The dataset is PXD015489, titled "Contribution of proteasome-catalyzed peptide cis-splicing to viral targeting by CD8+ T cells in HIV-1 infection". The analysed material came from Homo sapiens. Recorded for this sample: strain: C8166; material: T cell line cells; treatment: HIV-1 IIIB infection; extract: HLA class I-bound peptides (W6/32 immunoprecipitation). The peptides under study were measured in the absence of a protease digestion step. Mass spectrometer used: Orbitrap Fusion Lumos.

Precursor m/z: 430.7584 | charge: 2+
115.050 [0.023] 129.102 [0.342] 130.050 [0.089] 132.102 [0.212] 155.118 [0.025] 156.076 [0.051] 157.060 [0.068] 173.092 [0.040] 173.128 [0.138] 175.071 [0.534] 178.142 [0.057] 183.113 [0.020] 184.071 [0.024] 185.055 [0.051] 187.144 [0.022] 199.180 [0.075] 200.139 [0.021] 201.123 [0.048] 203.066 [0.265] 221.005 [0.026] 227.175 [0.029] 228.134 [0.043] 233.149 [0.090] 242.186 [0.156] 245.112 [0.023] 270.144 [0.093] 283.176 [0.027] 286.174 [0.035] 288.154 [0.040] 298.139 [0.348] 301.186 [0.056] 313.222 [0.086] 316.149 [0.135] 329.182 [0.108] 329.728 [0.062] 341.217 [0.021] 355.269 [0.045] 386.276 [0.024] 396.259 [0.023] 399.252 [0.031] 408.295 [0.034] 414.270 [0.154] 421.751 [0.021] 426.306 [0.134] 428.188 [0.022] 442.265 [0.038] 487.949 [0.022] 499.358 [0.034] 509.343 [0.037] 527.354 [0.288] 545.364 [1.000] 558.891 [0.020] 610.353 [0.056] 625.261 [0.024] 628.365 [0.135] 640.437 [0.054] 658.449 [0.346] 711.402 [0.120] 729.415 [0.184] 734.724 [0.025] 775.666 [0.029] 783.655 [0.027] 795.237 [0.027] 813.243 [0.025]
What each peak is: {"132.102": "y1", "173.092": "int. AT", "173.128": "int. SL-CO", "175.071": "a2", "183.113": "int. SL-H2O", "185.055": "b2-H2O", "199.180": "int. LI-CO", "200.139": "int. KA", "201.123": "int. SL", "203.066": "b2", "227.175": "int. LI", "233.149": "y2", "242.186": "int. IK", "283.176": "int. KAT-H2O", "286.174": "y3-H2O", "288.154": "a3", "298.139": "b3-H2O", "301.186": "int. KAT", "313.222": "int. IKA", "316.149": "b3", "329.728": "y6(2+)", "355.269": "int. LIK", "414.270": "y4-H2O", "421.751": "prec-H2O(2+)", "426.306": "int. LIKA", "527.354": "y5-H2O", "545.364": "y5", "610.353": "b6-H2O", "628.365": "b6", "640.437": "y6-H2O", "658.449": "y6", "711.402": "b7-H2O", "729.415": "b7"}
Shortlist:
- DSLIKATI [80%]